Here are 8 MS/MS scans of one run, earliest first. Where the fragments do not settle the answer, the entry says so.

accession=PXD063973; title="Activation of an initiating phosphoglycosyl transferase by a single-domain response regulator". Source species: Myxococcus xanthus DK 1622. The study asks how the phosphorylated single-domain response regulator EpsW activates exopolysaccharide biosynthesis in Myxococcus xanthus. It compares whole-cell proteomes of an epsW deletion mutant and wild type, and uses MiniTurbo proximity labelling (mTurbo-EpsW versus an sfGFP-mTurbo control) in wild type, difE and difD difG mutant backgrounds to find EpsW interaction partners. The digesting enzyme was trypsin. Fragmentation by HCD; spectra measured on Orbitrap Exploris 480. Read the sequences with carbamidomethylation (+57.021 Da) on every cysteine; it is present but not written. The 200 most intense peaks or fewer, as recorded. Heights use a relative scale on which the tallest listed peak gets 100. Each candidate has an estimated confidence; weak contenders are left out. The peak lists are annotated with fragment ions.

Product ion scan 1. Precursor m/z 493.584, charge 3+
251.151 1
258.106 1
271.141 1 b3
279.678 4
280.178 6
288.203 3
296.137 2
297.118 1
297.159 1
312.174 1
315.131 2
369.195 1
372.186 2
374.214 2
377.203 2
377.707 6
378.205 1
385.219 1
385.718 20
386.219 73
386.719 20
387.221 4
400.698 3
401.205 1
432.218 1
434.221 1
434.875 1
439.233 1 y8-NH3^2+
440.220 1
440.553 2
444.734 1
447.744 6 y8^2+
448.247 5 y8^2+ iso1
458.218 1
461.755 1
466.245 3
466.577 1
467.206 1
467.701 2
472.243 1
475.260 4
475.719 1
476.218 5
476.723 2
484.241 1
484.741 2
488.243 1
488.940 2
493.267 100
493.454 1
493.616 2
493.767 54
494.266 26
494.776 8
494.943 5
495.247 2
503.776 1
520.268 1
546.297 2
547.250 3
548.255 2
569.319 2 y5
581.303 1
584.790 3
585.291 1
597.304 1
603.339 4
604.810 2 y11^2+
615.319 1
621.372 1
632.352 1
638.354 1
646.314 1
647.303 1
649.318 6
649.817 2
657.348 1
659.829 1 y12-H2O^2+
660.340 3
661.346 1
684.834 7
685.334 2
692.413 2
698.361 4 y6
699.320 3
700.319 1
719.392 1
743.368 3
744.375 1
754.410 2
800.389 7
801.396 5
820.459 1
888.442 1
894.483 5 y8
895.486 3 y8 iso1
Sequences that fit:
- AAQEGQPVESLHGR [90%]
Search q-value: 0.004
Apparently also in the isolation window: VVLHTAAQNATAQR [z=3] - 374.214: y3, 475.260: y4, 621.372: b6, 660.340: y6, 692.413: b7

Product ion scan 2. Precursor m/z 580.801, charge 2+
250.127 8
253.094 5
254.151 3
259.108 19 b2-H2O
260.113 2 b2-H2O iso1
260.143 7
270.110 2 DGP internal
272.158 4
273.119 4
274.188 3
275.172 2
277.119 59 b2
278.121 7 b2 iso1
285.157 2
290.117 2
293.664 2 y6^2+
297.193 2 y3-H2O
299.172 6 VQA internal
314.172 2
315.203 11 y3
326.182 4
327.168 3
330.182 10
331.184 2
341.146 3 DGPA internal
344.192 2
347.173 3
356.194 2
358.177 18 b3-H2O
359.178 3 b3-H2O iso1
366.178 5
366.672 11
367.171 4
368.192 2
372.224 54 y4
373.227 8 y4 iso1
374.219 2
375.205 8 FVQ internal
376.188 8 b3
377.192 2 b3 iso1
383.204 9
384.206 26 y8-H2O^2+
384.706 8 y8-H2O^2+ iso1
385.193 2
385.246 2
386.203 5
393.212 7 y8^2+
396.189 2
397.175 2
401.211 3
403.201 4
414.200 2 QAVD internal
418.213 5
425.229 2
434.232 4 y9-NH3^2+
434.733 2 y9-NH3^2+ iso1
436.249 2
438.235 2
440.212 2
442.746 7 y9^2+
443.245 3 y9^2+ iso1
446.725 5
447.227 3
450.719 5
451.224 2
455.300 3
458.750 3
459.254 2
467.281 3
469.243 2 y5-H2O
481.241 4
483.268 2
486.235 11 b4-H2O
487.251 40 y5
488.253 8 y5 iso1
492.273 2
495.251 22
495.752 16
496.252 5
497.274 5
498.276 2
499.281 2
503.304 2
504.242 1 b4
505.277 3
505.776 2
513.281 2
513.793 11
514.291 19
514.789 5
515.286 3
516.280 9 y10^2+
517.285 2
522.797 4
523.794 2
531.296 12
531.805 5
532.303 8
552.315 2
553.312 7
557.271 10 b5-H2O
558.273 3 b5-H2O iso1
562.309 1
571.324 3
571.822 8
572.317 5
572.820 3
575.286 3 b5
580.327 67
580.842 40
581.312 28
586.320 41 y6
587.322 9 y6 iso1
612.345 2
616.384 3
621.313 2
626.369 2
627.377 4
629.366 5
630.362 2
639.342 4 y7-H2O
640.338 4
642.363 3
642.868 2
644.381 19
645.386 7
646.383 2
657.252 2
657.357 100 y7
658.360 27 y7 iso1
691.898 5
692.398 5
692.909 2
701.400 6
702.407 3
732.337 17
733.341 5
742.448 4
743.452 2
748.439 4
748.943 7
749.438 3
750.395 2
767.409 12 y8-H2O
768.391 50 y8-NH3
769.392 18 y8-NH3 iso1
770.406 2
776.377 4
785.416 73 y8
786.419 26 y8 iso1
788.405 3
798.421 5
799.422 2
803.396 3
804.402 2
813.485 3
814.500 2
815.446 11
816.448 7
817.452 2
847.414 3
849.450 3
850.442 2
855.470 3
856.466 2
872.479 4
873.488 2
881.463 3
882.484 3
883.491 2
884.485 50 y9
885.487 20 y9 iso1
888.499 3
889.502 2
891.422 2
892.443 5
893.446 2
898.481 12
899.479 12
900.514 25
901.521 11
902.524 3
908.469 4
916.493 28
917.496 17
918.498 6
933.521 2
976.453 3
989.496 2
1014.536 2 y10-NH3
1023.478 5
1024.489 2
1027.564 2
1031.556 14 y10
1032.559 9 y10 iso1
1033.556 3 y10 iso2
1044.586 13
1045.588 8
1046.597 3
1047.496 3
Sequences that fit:
- EFVQAVDGPAK [99%]
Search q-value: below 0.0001
Apparently also in the isolation window: IAEACLEGAAR [z=2] - 314.172: b3, 776.377: y7, 847.414: y8, 976.453: y9, 1047.496: y10

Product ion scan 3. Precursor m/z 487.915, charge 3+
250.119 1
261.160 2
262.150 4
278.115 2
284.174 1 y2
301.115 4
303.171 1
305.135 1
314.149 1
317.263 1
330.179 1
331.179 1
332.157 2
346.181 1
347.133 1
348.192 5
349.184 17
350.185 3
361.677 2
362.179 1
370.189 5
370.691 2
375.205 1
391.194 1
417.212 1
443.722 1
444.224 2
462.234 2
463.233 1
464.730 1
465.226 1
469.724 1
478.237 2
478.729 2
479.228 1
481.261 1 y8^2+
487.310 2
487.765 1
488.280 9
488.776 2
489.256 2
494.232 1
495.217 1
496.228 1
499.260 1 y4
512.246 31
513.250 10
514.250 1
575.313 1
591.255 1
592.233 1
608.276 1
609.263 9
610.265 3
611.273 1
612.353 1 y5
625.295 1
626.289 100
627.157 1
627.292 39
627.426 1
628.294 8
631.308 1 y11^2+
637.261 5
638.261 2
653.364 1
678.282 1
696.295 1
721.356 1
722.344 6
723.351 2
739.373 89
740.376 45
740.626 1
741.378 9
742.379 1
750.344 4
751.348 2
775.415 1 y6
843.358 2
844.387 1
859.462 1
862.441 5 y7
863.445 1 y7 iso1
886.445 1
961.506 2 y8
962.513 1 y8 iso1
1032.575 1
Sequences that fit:
- TVNDAVSYINTHK [90%]
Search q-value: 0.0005
Apparently also in the isolation window: SFINYSSR [z=2] - 262.150: y2, 348.192: b3, 349.184: y3, 462.234: b4, 512.246: y4, 625.295: b5, 626.289: y5, 739.373: y6, 886.445: y7

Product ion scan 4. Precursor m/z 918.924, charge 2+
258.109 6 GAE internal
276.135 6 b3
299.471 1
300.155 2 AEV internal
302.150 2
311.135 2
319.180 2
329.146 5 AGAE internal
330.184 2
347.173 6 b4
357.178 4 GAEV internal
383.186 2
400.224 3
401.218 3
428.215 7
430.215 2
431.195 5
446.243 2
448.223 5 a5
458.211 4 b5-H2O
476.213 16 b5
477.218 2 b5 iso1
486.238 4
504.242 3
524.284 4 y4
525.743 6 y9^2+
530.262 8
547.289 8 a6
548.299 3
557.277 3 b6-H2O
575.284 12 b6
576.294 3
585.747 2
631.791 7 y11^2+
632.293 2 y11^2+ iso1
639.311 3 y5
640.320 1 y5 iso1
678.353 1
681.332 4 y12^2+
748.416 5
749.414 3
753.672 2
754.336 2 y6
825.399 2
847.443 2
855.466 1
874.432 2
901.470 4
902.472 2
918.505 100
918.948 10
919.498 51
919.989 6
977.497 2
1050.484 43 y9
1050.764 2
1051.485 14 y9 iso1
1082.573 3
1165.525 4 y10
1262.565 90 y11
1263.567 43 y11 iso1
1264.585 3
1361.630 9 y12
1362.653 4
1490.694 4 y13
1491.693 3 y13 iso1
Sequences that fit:
- FAGAEVPDPQADDTFTR [99%]
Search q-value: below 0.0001

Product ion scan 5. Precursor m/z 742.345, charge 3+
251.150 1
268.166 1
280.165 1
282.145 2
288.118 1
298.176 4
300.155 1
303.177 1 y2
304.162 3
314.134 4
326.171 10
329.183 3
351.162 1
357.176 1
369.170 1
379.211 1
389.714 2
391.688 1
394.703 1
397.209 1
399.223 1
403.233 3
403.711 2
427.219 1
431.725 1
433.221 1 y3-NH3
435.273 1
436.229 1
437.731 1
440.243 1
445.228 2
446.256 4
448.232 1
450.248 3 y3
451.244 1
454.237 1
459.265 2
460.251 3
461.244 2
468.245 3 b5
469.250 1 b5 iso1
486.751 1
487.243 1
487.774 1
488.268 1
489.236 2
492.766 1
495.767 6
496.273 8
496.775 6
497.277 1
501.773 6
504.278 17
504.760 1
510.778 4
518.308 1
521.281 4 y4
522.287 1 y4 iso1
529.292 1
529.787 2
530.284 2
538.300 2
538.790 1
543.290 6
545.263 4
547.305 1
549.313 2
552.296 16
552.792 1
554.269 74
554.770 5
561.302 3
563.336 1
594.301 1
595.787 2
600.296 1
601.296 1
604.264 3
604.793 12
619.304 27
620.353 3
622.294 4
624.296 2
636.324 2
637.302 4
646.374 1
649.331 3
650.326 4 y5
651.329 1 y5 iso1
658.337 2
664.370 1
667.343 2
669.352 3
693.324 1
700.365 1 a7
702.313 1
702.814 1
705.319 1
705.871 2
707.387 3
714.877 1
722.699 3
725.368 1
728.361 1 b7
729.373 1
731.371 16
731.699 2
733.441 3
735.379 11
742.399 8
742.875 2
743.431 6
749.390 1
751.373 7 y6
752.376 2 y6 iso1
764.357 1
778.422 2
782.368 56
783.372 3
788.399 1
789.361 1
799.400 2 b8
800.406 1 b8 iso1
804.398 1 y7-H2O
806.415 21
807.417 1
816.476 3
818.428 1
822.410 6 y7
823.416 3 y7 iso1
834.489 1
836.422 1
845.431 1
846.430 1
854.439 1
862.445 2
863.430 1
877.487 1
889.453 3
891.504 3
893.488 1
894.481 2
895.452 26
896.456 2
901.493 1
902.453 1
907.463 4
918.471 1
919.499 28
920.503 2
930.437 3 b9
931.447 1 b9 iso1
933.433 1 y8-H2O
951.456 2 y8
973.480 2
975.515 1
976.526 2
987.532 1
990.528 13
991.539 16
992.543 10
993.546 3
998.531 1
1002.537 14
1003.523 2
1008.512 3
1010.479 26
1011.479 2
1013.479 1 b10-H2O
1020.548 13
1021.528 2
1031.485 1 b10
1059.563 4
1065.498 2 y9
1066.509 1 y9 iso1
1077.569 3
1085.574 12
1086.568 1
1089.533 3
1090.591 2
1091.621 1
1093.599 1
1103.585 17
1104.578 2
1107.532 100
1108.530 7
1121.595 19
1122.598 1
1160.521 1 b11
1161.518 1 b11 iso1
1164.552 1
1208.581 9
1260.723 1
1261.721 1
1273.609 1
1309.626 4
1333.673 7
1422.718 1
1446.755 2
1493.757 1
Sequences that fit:
- APGLEPYAMTENEATEAFQR [90%]
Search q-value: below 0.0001

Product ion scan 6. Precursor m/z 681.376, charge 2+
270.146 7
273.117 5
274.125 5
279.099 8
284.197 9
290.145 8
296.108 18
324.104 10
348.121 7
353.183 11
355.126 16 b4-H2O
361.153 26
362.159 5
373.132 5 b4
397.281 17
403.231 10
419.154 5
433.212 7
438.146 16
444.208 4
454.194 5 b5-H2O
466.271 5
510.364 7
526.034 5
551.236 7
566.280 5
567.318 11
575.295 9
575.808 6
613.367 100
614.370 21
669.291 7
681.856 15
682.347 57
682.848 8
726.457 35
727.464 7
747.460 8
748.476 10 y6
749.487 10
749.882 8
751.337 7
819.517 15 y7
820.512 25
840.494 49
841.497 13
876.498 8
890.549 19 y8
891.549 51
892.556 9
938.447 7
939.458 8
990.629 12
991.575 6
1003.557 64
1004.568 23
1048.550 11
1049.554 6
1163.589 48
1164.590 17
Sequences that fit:
- EGGEVAATLVFIR [90%]
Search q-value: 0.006

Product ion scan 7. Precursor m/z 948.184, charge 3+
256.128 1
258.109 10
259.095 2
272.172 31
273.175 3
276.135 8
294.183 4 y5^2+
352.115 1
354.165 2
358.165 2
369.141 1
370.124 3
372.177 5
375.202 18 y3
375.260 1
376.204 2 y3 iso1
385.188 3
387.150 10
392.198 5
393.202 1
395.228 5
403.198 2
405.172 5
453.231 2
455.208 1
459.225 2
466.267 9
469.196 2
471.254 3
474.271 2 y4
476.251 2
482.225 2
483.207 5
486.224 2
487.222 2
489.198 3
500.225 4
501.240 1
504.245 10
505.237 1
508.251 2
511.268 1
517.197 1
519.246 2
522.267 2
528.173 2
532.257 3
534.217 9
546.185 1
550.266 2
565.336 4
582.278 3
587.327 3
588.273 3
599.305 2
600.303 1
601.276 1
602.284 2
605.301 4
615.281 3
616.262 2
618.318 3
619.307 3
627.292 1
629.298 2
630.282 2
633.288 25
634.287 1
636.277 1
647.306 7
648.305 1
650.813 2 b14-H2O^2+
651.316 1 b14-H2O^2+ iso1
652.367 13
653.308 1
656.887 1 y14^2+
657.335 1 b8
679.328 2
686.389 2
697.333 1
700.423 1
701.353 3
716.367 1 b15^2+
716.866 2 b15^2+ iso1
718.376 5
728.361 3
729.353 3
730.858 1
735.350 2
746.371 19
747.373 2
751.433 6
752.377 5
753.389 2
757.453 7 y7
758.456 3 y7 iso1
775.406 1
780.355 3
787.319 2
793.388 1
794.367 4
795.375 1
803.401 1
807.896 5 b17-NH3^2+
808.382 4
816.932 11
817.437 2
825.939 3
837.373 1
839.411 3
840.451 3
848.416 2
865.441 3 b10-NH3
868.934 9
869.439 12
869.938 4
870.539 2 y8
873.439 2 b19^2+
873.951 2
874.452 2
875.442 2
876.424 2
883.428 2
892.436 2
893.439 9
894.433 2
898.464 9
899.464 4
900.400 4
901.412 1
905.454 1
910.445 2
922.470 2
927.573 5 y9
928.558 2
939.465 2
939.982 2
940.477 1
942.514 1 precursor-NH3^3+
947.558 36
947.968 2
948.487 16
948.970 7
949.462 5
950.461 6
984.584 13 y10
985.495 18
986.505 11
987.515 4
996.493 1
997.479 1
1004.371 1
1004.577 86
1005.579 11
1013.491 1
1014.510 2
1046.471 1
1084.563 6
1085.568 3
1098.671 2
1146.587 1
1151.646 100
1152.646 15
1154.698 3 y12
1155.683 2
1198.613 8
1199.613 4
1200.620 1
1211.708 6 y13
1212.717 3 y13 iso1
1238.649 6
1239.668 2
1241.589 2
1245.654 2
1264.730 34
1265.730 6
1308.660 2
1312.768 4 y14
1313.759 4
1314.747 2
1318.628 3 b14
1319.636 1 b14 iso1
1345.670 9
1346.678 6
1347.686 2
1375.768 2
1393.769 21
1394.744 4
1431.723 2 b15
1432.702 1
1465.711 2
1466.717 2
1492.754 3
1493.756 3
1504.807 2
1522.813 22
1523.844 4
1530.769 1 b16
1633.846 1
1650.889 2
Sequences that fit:
- GASGEAALKPDASYLVTGGLGGLGLIVAER [90%]
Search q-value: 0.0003
Apparently also in the isolation window: SAPFFFNVSPDVLSDPR [z=2] - 272.172: y2, 403.198: b4, 550.266: b5, 686.389: y6, 898.464: y8, 997.479: b9, 1198.613: y11, 1492.754: y13

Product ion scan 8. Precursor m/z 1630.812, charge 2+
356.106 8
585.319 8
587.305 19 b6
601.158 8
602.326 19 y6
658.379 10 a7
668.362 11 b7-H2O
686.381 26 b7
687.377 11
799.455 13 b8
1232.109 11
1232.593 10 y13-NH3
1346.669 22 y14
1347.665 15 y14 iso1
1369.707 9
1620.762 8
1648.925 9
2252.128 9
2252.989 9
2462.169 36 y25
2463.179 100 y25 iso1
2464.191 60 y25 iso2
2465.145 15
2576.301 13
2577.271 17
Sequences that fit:
- TSGDLLVIPLFEGELGDSAPSSLSSADGALEGR [60%]